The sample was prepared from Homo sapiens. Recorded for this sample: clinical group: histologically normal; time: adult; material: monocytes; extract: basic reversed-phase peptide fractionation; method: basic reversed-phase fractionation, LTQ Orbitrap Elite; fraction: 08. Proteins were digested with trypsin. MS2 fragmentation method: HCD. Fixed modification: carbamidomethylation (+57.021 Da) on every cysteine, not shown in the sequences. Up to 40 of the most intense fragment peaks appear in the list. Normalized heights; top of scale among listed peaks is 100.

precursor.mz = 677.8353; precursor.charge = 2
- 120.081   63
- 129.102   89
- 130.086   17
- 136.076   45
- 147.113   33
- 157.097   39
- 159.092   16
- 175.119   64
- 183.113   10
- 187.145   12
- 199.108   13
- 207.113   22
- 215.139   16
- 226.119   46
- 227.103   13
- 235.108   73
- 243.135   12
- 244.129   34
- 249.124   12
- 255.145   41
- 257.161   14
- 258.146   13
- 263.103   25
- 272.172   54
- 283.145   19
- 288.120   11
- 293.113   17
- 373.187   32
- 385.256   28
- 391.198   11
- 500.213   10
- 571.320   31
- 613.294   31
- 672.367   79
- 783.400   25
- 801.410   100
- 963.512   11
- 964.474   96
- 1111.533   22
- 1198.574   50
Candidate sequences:
  [+43.0058]-LSFYETGEIPR | 0.99
Chemical formula: C61H91N15O20
Calculated monoisotopic mass: 1353.6565 Da
Precursor error: -0.3 ppm
Backbone bonds with an ion: 9 of 10
Source protein: Nucleolar protein 56 (NOP56, O00567)
Protein's organism: Homo sapiens
Observed mass: 1353.656 Da
Order not fixed by the main ion series: G7-E8
Annotated peaks:
120.081,Imm-F
129.102,a1
136.076,Imm-Y
157.097,b1
175.119,y1
207.113,internal SF-CO
215.139,internal EI-CO
226.119,b2-H2O
235.108,internal SF
243.135,internal EI
244.129,b2
255.145,y2-NH3
272.172,y2
288.120,internal ETG
293.113,internal YE
373.187,b3-H2O
385.256,y3
391.198,b3
571.320,y5
672.367,y6
783.400,y7-H2O
801.410,y7
964.474,y8
1111.533,y9
1198.574,y10